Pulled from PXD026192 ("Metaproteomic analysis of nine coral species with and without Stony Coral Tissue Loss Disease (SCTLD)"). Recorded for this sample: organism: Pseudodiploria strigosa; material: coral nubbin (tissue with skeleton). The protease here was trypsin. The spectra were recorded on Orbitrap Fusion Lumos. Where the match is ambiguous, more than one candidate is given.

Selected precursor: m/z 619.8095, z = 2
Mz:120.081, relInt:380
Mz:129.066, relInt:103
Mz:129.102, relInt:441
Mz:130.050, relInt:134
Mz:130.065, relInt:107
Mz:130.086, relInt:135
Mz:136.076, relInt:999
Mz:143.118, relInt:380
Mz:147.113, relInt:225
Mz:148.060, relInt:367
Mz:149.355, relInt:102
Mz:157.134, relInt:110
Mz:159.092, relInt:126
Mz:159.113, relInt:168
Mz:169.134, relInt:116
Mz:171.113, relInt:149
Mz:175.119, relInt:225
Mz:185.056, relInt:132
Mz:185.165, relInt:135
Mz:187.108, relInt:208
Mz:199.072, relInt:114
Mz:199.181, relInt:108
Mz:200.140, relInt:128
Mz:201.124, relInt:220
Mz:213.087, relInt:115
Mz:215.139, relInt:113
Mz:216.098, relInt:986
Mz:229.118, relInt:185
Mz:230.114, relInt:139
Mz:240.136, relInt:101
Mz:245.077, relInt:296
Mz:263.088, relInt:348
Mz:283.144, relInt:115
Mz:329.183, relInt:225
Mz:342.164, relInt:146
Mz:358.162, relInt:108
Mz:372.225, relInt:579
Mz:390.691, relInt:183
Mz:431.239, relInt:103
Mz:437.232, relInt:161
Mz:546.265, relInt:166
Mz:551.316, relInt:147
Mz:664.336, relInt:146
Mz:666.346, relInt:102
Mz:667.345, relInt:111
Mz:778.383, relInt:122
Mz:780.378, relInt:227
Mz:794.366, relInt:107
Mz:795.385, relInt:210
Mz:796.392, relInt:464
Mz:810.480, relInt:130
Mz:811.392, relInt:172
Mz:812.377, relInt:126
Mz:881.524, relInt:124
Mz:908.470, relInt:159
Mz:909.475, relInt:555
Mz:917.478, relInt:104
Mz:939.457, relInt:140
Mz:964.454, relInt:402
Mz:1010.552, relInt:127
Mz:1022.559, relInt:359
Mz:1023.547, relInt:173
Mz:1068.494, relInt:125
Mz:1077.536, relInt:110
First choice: GIEGAFYEPGAK, 0.99
Mass error: +5.3 ppm
Matched intensity: 34%
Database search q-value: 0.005
Residues the ladder does not order: G1-I2, G4-A5, Y7-E8, G10-A11
Fragment matches:
120.081 Imm-F
129.102 y1-H2O
130.086 y1-NH3
136.076 Imm-Y
143.118 a2
147.113 y1
171.113 b2
200.140 y2-H2O
201.124 y2-NH3
372.225 y4
664.336 y6
794.366 y7-NH3
811.392 y7
939.457 y9
964.454 b9
1068.494 y10